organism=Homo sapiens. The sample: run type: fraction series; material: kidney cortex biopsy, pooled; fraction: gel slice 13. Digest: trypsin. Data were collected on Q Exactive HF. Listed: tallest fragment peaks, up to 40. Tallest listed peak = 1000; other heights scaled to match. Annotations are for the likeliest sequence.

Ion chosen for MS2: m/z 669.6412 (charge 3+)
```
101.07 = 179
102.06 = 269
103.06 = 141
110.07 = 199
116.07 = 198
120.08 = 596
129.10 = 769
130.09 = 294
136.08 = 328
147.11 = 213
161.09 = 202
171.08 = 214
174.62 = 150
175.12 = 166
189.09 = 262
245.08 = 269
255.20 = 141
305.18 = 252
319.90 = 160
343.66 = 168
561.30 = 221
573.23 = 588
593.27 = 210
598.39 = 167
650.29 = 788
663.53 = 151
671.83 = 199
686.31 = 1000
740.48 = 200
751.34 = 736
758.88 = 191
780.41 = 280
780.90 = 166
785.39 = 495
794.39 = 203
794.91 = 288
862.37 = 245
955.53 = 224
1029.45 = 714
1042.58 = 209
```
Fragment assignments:
  147.11 y_1
  305.18 y_3
  593.27 y_6
  650.29 y_7
  751.34 y_8
  573.23 b_5
  686.31 b_6
  343.66 b_6++
  785.39 b_7
  1029.45 b_9
  129.10 y_1-H2O
  130.09 y_1-NH3
  862.37 y_9-NH3
  245.08 internal DE
  101.07 imm(Q)
  102.06 imm(E)
  110.07 imm(H)
  120.08 imm(F)
Peptide: HGC(+57.02)AFLVDEVQTGGGC(+71.04)TGK, probability 70%; something unlisted, probability 30%